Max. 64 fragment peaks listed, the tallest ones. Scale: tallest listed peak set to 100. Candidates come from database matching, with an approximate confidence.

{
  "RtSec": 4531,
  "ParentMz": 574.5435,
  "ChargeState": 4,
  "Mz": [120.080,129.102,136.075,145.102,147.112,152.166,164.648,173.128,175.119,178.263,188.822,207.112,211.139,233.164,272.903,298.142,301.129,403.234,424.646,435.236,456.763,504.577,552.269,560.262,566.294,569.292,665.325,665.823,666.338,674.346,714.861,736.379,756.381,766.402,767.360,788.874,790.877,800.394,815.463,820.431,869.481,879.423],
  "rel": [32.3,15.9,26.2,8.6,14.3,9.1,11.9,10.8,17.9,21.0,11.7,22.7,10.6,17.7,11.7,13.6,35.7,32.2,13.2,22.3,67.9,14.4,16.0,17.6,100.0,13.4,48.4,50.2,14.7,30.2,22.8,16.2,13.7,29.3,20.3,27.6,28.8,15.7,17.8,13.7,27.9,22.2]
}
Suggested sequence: YHHLTDQHSPLVTSIYIDR
Reliability: 0.99
Competing matches: -
Chemical formula: C103H155N29O31; Calculated mass: 2294.1444 Da; Mass error: +0.2 ppm; Share of listed intensity explained: 46%; Bonds covered: 9 of 18; Neutral mass: 2294.145 Da; Order not shown by the fragments: Y1-H2, H3-D6, Q7-S9, P10-L11, S14-I15, I17-D18
Assigned peaks: 566.294 is y4, 665.823 is b11^2+ isotope, 665.325 is b11^2+, 301.129 is b2, 403.234 is y3, 766.402 is y6, 136.075 is Y immonium, 714.861 is b12^2+, 435.236 is internal HSPL, 767.360 is b6, 175.119 is y1, 560.262 is b9^2+, 800.394 is b14-NH3^2+, 756.381 is b13-H2O^2+

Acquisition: The sample: organism: Saccharomyces cerevisiae. The peptides come from proteins digested with trypsin. Fragmentation was done with HCD.